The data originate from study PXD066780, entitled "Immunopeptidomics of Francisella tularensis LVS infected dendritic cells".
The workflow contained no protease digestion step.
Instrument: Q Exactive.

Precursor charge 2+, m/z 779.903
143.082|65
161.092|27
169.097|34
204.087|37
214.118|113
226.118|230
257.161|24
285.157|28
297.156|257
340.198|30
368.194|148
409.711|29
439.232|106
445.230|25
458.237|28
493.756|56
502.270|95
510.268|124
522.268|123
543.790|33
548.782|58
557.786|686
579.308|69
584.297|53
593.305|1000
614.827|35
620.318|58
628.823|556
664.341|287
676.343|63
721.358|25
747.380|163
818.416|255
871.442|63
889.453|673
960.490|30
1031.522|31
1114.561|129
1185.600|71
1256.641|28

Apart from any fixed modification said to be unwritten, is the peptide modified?
No, there is none to report.

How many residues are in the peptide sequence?
It has 18 residues.

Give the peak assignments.
161.09 y2 +AA, 169.10 b2 +AP, 226.12 b3 +G, 747.38 b8, 818.42 b9 +A, 409.71 b9^2+, 889.45 b10 +A, 445.23 b10^2+, 493.76 b11^2+ +P, 1114.56 b12 +Q, 557.79 b12^2+, 1185.60 b13 +A, 593.31 b13^2+, 1256.64 b14 +A, 628.82 b14^2+, 664.34 b15^2+ +A, 143.08 y2-H2O, 214.12 y3-H2O, 285.16 y4-H2O, 871.44 b10-H2O, 548.78 b12-H2O^2+, 584.30 b13-H2O^2+, 297.16 internal APQ, 368.19 internal AAPQ, 439.23 internal PQAAA, 510.27 internal PQAAAA, 522.27 internal PSHTV

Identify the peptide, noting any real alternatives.
1. APGPSHTVAAPQAAAAAA [almost certain]